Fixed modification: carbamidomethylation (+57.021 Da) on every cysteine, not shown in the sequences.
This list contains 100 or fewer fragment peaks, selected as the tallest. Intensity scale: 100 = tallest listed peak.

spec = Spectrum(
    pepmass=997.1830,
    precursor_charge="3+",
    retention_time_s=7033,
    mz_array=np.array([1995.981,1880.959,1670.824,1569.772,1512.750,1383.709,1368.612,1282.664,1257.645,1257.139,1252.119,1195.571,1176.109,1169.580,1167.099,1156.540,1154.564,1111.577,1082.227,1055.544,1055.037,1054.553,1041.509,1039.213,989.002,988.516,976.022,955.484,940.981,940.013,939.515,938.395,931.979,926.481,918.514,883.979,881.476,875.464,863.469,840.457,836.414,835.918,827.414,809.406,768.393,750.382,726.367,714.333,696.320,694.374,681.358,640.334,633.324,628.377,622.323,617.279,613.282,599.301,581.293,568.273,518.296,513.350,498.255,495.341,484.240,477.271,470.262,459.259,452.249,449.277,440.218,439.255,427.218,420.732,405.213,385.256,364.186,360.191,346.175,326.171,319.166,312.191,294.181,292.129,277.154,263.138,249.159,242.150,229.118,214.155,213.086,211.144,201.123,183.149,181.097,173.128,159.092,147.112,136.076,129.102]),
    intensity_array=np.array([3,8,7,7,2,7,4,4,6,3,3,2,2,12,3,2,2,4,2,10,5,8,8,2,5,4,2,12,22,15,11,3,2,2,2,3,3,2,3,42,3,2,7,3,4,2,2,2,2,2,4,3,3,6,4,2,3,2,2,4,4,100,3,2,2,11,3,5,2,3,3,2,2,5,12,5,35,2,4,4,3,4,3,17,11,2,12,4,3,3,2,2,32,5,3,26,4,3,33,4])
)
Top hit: TVYLYQIIDPITGETIDVDPDDPRLK
How sure: very high
PTMs: none
Elemental formula: C135H213N31O45
Calculated monoisotopic mass: 2988.5332 Da
Matched intensity: 82%
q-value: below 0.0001
From protein: Protein 4.1 homolog isoform X1 (LOC113494423, A0A7E5VJS5)
Location: 2561-2586
Labelled peaks: 129.102 [y1-H2O], 136.076 [Y immonium], 147.112 [y1], 173.128 [a2], 183.149 [PI-CO internal], 201.123 [b2], 211.144 [PI internal], 213.086 [DP internal], 214.155 [QI-CO internal], 229.118 [ID internal], 242.150 [QI internal], 249.159 [YL-CO internal], 263.138 [VY internal], 277.154 [YL internal], 292.129 [YQ internal], 294.181 [PIT-H2O internal], 312.191 [PIT internal], 326.171 [IDP internal], 346.175 [b3-H2O], 364.186 [b3], 405.213 [LYQ internal], 420.732 [y7²⁺], 427.218 [DPIT internal], 439.255 [IIDP internal], 440.218 [YLY internal], 449.277 [a4], 459.259 [b4-H2O], 470.262 [QIID internal], 477.271 [b4], 495.341 [y4-H2O], 498.255 [PITGE internal], 513.350 [y4], 518.296 [LYQI internal], 568.273 [YLYQ internal], 599.301 [PITGET internal], 622.323 [b5-H2O], 628.377 [y5], 633.324 [y11-NH3²⁺], 640.334 [b5], 750.382 [b6-H2O], 768.393 [b6], 835.918 [y15²⁺], 836.414 [y15²⁺ M+1], 840.457 [y7], 863.469 [b7-H2O], 881.476 [b7], 931.979 [y17-H2O²⁺], 940.981 [y17²⁺], 955.484 [y8], 1054.553 [y9], 1055.037 [y19²⁺], 1055.544 [y19²⁺ M+1], 1111.577 [y20²⁺], 1167.099 [y21-NH3²⁺], 1169.580 [y10], 1257.139 [y22²⁺], 1257.645 [y22²⁺ M+1], 1282.664 [y11], 1383.709 [y12], 1512.750 [y13], 1569.772 [y14], 1670.824 [y15], 1880.959 [y17], 1995.981 [y18]

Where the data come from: Species of origin: Trichoplusia ni. Complexes overexpressed in High Five cells, purified by HisTrap and size-exclusion chromatography; in-solution urea denaturation, DTT/IAA, digestion with trypsin, LysC or AspN (semi-specific N-terminal search); Orbitrap Exploris 480. Conditions of this sample: strain: High Five cells; material: purified recombinant human UBR4/KCMF1/CALM1 complex with copurified insect proteins; extract: HisTrap affinity and size-exclusion purification. Proteins were cut into peptides with trypsin. These are HCD spectra acquired on Orbitrap Exploris 480.